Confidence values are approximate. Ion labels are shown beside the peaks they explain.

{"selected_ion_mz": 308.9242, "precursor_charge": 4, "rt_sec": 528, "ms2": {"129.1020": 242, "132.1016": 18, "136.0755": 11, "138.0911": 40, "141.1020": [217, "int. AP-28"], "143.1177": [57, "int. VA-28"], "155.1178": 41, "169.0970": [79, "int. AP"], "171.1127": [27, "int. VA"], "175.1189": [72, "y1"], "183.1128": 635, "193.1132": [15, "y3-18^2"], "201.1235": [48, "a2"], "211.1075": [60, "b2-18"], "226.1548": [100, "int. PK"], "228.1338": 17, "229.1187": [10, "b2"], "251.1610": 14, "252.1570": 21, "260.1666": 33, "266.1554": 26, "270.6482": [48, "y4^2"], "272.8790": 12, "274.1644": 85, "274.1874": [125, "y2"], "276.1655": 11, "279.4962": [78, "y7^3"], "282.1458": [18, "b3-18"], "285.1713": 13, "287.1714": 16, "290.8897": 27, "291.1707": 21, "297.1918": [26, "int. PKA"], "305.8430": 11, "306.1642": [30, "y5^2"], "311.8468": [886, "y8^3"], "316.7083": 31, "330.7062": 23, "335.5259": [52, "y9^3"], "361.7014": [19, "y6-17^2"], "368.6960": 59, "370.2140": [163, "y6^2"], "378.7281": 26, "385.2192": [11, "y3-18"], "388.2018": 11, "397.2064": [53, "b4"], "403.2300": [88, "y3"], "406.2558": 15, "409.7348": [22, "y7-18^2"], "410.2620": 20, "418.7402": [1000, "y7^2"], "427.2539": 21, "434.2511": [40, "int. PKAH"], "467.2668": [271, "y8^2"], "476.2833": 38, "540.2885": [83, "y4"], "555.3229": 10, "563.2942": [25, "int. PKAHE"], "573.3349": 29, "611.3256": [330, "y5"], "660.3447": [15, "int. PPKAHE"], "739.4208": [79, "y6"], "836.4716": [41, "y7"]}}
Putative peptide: EVAPPKAHEVR
Chance of being right: 0.99
Alternatives: none close
Elemental formula: C54H89N17O16
Monoisotopic mass: 1231.6673 Da
Error: +0.3 ppm
Bonds covered: 9 of 10
Measured neutral mass: 1231.668 Da

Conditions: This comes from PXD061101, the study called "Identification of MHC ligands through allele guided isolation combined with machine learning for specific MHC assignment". Organism of origin: Homo sapiens. Conditions of this sample: strain: LP-1; material: cell line MHC class I immunopeptides; extract: 35% acetonitrile C18 elution. The samples were not digested with a protease. MS instrument: Q Exactive | fragmentation: HCD.